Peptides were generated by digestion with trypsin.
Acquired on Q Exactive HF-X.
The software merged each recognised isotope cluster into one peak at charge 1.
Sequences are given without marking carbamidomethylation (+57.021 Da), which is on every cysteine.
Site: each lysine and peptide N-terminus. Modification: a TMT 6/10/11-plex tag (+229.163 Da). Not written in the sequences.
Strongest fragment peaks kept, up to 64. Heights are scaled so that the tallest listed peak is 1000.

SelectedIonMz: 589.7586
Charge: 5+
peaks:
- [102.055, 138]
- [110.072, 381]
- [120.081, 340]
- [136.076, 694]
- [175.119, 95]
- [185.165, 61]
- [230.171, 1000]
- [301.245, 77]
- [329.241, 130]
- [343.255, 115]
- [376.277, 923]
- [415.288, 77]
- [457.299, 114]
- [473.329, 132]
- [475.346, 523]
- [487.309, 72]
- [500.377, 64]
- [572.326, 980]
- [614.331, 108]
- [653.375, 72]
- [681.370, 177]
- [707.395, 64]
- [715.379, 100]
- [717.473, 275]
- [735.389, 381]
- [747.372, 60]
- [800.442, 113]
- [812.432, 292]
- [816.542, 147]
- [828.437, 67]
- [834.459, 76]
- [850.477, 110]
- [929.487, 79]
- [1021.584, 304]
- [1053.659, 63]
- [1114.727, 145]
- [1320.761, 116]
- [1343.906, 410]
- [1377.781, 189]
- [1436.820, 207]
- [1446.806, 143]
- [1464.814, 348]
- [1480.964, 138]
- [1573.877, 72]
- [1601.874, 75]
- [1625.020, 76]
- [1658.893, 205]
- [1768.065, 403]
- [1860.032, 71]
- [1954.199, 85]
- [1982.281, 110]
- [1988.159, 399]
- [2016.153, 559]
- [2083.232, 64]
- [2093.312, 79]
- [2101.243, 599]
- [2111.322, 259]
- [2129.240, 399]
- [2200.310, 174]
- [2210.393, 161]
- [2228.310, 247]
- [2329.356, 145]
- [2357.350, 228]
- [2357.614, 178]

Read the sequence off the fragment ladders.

Precursor at m/z 589.7586 and 5+, hence neutral mass 2943.757 Da.

y-ion ladder, read starting at the C-terminus, from H2O plus a proton (19.018):
y1 376.277: +357.259 = K(+229.16)
y2 475.346: +99.069 = V
y4 717.473: +242.127 = a gap that could be E + L/I
y5 816.542: +99.069 = V
y? 1343.906: +527.364 = unidentified residues
y? 1480.964: +137.058 = H
y? 1625.020: +144.056 = a gap that could be G + S
y? 1982.281: +357.261 = K(+229.16)
y? 2111.322: +129.041 = E
y? 2210.393: +99.071 = V
Delta (MH+ - last y): 734.37 = unidentified residues

The b series goes from the N-terminus, and its starting value is a proton (1.007):
b1 343.255: +342.248 = L/I with the terminal +229.16
b2 457.299: +114.044 = N
b3 572.326: +115.027 = D
b4 735.389: +163.063 = Y
b5 834.459: +99.070 = V
b7 1320.761: +486.302 = a gap that could be E + K(+229.16)
b8 1377.781: +57.020 = G
b9 1464.814: +87.033 = S
b10 1601.874: +137.060 = H
b11 1658.893: +57.019 = G
b12 2016.153: +357.260 = K(+229.16)
b13 2129.240: +113.087 = L/I
b14 2228.310: +99.070 = V
b15 2357.350: +129.040 = E
The whole peptide (MH+ - H2O) lies 569.40 above the last b ion, matching unidentified residues

From b 2357.350, y 475.346 and the neutral mass: 113.08 = L/I

INDYVEKGSHGKIVELVK is the matched peptide, and its calculated mass is 2943.757 Da. Note that the steps do not separate L from I.

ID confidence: very strong, 99%
Matched peaks: imm(E) = 102.055 | imm(H) = 110.072 | imm(Y) = 136.076 | intact tag = 230.171 | b1 = 343.255 | y1 = 376.277 | int. KG = 415.288 | b2 = 457.299 | y2 = 475.346 | int. EK = 487.309 | b3 = 572.326 | a4 = 707.395 | y4 = 717.473 | b4 = 735.389 | y5 = 816.542 | b5 = 834.459 | b7 = 1320.761 | y8 = 1343.906 | b8 = 1377.781 | a9 = 1436.820 | b9-H2O = 1446.806 | b9 = 1464.814 | y9 = 1480.964 | a10 = 1573.877 | b10 = 1601.874 | y11 = 1625.020 | b11 = 1658.893 | y12 = 1982.281 | a12 = 1988.159 | b12 = 2016.153 | y13-H2O = 2093.312 | a13 = 2101.243 | y13 = 2111.322 | b13 = 2129.240 | a14 = 2200.310 | y14 = 2210.393 | b14 = 2228.310 | a15 = 2329.356 | b15 = 2357.350